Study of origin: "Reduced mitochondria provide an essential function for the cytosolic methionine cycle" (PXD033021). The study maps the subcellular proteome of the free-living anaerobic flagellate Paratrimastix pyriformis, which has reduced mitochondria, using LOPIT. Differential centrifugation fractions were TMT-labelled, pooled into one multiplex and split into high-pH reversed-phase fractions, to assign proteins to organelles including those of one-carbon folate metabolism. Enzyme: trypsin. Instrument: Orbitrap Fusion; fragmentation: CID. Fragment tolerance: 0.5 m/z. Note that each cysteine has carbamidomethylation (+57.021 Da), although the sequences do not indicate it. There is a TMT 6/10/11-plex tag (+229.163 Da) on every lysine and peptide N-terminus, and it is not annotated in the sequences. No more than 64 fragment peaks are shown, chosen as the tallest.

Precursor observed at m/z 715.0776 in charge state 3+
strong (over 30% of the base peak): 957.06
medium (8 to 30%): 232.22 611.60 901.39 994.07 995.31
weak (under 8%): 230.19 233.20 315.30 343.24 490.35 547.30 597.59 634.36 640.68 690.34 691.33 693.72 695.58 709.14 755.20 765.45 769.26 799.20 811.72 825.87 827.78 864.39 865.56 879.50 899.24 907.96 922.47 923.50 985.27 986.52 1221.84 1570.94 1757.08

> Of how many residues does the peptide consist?
Its length is 15 residues.

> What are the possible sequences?
1. IFGSMVKPAFIFDGR (prob. 99%)

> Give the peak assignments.
- y(2), 232.22
- a(1), 315.30
- b(1), 343.24
- b(2), 490.35
- b(7)^2, 611.60
- b(4), 634.36
- y(9)^2, 640.68
- b(9)^2, 695.58
- b(5), 765.45
- b(10)^2, 769.26
- b(11)^2, 825.87
- y(13)^2, 827.78
- b(12)^2, 899.24
- y(14)^2, 901.39
- y(8), 922.47
- y(8)+i, 923.50
- b(14)^2, 985.27
- b(7), 1221.84

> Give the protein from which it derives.
UDP-glucose 6-dehydrogenase (PAPYR_8989, A0ABQ8U9G9), residues 436 to 450.

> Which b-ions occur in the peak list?
b1, b2, b4, b5, b7, b9, b10, b11, b12 and b14.

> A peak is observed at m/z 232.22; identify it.
The annotation at m/z 232.22 is y(2), which stands for the last 2 residues (GR), charge 1+.